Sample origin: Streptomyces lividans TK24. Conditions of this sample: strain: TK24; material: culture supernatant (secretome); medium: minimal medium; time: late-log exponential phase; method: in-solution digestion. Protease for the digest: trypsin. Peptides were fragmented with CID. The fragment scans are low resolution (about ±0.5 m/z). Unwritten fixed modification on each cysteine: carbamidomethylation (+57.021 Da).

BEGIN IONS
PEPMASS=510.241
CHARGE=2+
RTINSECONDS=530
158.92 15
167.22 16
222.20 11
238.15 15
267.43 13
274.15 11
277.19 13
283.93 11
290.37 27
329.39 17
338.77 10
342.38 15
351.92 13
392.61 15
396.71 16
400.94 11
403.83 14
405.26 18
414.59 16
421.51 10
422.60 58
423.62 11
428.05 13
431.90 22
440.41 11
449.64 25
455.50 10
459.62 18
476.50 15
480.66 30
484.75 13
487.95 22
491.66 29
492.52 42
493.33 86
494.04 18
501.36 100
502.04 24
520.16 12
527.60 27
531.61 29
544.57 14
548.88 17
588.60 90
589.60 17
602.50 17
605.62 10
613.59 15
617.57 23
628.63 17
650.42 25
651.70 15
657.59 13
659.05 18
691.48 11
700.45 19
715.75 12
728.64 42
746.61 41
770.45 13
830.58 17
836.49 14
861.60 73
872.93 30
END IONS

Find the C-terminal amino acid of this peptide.
R (arginine).

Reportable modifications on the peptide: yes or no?
None to report.

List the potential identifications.
* SADGTGQIDR (strong)

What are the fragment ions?
290.37 = y2; 531.61 = y4; 588.60 = y5; 746.61 = y7; 861.60 = y8; 274.15 = b3; 617.57 = b7; 501.36 = precursor-H2O++; 589.60 = y5 M+1

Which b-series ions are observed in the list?
b3 and b7.

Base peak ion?
For m/z 501.36, the assignment is precursor-H2O++: the whole peptide after loss of water.

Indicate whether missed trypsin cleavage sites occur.
Missed sites: 0.

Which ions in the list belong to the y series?
y2, y4, y5, y7 and y8.